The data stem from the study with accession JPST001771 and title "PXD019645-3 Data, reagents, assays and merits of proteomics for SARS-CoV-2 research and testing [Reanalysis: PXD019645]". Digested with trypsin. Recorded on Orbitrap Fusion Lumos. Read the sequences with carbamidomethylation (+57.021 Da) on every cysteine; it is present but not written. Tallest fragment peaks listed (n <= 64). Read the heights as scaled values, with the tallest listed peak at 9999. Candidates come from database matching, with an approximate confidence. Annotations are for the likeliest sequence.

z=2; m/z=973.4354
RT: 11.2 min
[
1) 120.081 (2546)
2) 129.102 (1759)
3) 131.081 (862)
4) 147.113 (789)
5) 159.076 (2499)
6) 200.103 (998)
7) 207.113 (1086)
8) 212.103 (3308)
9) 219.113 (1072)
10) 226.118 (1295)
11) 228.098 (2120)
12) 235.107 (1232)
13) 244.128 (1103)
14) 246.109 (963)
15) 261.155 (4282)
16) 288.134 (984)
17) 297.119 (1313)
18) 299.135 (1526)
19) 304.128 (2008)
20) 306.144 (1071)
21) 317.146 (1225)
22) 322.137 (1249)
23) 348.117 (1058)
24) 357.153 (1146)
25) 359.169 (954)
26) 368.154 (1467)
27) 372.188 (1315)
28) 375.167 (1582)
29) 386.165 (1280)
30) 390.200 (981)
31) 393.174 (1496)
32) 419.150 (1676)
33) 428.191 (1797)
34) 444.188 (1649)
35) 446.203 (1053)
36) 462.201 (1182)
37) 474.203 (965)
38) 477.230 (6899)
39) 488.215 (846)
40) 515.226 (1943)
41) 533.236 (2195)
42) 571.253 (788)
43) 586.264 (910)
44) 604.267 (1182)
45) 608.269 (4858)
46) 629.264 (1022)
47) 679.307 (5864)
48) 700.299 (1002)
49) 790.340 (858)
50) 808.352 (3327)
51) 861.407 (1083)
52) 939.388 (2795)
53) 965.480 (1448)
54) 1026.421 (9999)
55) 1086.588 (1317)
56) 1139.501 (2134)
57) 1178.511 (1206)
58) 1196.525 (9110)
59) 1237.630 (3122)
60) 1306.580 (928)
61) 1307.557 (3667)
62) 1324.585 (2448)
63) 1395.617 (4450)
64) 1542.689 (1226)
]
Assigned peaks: 147.113 [y1 +K]; 261.155 [y2 +N]; 390.200 [y3 +E]; 477.230 [y4 +S]; 608.269 [y5 +M]; 679.307 [y6 +A]; 808.352 [y7 +E]; 939.388 [y8 +M]; 1026.421 [y9 +S]; 1139.501 [y10 +I]; 1196.525 [y11 +G]; 1324.585 [y12 +Q]; 1395.617 [y13 +A]; 1542.689 [y14 +F]; 159.076 [b2 +AS]; 317.146 [b4 +AS]; 129.102 [y1-H2O]; 244.128 [y2-NH3]; 372.188 [y3-H2O]; 1178.511 [y11-H2O]; 1306.580 [y12-H2O]; 1307.557 [y12-NH3]; 212.103 [b3-H2O]; 299.135 [b4-H2O]; 386.165 [b5-H2O]; 533.236 [b6-H2O]; 604.267 [b7-H2O]; 790.340 [b9-NH3]; 131.081 [a2]; 200.103 [int. AQ]; 207.113 [int. SF-CO]; 219.113 [int. FA]; 228.098 [int. SAS-H2O]; 235.107 [int. SF]; 246.109 [int. SAS]; 288.134 [int. SFA-H2O]; 304.128 [int. SSF-H2O]; 306.144 [int. SFA]; 322.137 [int. SSF]; 393.174 [int. ASSF]; 120.081 [immonium F]
Possible sequences:
1) ASASSFAQGISMEAMSENK, very high, 99%
Modifications: none
Calculated mass: 1944.8557 Da
Precursor mass error: +0.3 ppm
Share of listed intensity explained: 77%
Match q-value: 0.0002
Order taken from the database: A1-S2, A3-S4